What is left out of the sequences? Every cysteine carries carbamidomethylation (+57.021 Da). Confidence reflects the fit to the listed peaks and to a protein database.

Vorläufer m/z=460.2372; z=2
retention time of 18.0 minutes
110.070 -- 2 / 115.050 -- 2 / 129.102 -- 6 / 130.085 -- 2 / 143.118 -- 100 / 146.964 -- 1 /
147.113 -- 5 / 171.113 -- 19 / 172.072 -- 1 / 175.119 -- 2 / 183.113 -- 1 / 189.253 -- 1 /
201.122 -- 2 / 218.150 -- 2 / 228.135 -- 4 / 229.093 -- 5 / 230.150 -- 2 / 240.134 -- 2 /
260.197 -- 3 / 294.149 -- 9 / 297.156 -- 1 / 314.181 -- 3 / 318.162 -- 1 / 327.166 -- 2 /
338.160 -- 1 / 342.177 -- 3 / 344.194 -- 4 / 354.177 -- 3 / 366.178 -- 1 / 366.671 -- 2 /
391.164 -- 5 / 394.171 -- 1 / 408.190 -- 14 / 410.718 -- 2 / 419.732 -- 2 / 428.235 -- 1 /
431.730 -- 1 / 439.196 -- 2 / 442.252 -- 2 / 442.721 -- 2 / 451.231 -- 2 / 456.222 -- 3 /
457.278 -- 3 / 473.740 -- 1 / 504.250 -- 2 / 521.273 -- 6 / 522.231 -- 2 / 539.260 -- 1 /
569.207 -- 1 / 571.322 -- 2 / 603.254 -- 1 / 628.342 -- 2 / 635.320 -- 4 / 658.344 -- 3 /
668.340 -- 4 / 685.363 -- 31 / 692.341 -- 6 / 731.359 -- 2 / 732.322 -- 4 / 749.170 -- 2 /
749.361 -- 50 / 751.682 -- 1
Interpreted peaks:
internal GG 115.050
y1-H2O 129.102
y1-NH3 130.085
a2 143.118
y1 147.113
b2 171.113
internal GN 172.072
b3 228.135
internal GGN 229.093
y2-CH4SO 230.150
y2 294.149
y5^2+ 318.162
y6-NH3^2+ 338.160
internal NLN 342.177
y3-CH4SO 344.194
y7-NH3^2+ 366.671
y3-NH3 391.164
y3 408.190
prec-CH4SO^2+ 428.235
y8^2+ 431.730
prec-H2O^2+ 451.231
y4-CH4SO 457.278
y4-NH3 504.250
y4 521.273
y5-CH4SO 571.322
y6-CH4SO 628.342
y5 635.320
y7-CH4SO 685.363
y6 692.341
y7 749.361
Proposed peptide: GLGGNLNM[Oxidation]K, secure, 99%
Monoisotopic mass: 918.4593 Da; Error: +0.6 ppm; Share of listed intensity explained: 83%; From protein: Cytoplasmic dynein 2 heavy chain 1 (DYNC2H1, Q8NCM8); Order taken from the database: none

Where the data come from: The sample was taken from Homo sapiens. The proteins were cleaved with trypsin. These are HCD spectra.